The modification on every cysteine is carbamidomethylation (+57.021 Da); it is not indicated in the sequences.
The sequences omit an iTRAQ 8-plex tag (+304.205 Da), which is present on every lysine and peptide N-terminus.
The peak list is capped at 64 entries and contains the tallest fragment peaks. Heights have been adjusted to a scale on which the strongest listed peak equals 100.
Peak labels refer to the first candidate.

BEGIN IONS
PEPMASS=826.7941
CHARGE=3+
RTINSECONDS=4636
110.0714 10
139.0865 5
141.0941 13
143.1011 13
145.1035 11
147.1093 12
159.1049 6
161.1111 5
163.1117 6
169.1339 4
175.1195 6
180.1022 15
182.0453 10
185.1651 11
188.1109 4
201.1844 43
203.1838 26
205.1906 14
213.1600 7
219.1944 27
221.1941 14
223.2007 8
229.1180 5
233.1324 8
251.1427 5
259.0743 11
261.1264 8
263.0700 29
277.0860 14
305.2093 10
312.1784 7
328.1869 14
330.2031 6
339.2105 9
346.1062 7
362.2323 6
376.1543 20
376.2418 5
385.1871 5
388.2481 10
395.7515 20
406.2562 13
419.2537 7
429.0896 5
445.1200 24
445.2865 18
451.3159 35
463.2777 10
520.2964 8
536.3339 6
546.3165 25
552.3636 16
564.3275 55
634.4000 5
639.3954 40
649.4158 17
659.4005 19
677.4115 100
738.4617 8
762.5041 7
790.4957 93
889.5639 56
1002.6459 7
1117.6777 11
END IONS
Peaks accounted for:
| m/z | ion |
|---|---|
| 451.3159 | y1 |
| 552.3636 | y2 |
| 639.3954 | y3 |
| 738.4617 | y4 |
| 406.2562 | b1 |
| 463.2777 | b2 |
| 564.3275 | b3 |
| 677.4115 | b4 |
| 790.4957 | b5 |
| 889.5639 | b6 |
| 1002.6459 | b7 |
| 1117.6777 | b8 |
| 546.3165 | b3-18 |
| 659.4005 | b4-18 |
| 536.3339 | a3 |
| 649.4158 | a4 |
| 762.5041 | a5 |
| 185.1651 | IV-28 internal |
| 213.1600 | IV internal |
| 229.1180 | ID internal |
| 233.1324 | M(+15.99)L-28 internal |
| 259.0743 | M(+15.99)E-18 internal |
| 261.1264 | M(+15.99)L internal |
| 263.0700 | DM(+15.99) internal |
| 277.0860 | M(+15.99)E internal |
| 328.1869 | VID internal |
| 376.1543 | IDM(+15.99) internal |
| 305.2093 | cleaved tag |
Call: TGTIIVIDM(+15.99)LM(+15.99)ESVSTK 99%
Chemical formula: C93[13C]14H188N24[15N]2O35S2 | Share of listed intensity explained: 62% | Backbone bonds with an ion: 12 of 16 | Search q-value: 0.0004 | Measured neutral mass: 2477.360 Da | Order not fixed by the main ion series: M9-S13

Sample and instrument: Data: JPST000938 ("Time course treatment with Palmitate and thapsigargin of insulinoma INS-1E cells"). The sample was taken from Rattus rattus. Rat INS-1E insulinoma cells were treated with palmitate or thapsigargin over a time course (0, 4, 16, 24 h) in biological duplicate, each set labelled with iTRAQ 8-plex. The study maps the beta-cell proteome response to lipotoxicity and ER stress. Proteolytic enzyme: trypsin. Mass spectrometer: LTQ Orbitrap Velos. Fragmentation method: HCD.